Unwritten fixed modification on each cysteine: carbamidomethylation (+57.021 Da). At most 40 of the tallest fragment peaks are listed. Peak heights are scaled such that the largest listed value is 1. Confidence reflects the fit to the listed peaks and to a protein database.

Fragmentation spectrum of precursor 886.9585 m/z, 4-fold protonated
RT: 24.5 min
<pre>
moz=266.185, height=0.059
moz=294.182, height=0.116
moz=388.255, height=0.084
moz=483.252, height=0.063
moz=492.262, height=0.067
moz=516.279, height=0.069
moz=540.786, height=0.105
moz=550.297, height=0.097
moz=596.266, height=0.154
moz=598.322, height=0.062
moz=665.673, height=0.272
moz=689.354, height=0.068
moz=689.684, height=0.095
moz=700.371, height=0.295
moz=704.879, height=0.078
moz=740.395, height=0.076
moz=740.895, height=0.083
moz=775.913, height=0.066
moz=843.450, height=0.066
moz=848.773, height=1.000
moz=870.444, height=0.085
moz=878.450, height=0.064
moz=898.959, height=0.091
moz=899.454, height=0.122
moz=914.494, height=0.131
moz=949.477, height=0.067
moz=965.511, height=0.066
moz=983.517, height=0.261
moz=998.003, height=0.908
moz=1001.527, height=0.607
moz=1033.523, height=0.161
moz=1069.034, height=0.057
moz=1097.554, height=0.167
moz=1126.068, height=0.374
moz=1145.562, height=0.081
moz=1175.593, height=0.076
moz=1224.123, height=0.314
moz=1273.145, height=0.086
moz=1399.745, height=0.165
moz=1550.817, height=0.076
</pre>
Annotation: 848.77 = y25+++, 998.00 = y18++, 1001.53 = b11, 1126.07 = y22++, 1224.12 = y24++, 700.37 = b8, 665.67 = y18+++, 983.52 = b11-H2O, 1097.55 = y21++, 1399.75 = y12, 1033.52 = y19++, 596.27 = PTGPQD internal, 914.49 = b10, 899.45 = y16++ M+1, 294.18 = PPV internal, 540.79 = b12-H2O++, 689.68 = y19+++ M+1, 898.96 = y16++, 870.44 = y15++, 388.26 = y3, 740.90 = b17++ M+1, 704.88 = b16++, 1550.82 = b18, 740.40 = b17++, 1175.59 = y23++, 516.28 = b6, 689.35 = y19+++, 949.48 = y17++, 492.26 = b11-H2O++, 775.91 = b18++, 598.32 = b13++, 1069.03 = y20++
Assignment: ASTAGKPSLTSPPVGGAAPTGPQDPAARQELMDQLK, probability 90%
Modified residues: none; Precursor error: +1.6 ppm; Matched intensity: 92%; Cleavages seen: 16 of 35; Source protein: Uncharacterized protein (MXAN_7390, Q1CVS6); Residues: 132-167; Taxon: Myxococcus xanthus; Neutral mass: 3543.805 Da; Residues the ladder does not order: A1-K6, P7-S8, L9-T10, P22-D24, P25-D33, Q34-K36

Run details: Source species: Myxococcus xanthus DK 1622. The peptides result from digestion with trypsin. MS2 spectra: HCD, acquired on Orbitrap Exploris 480.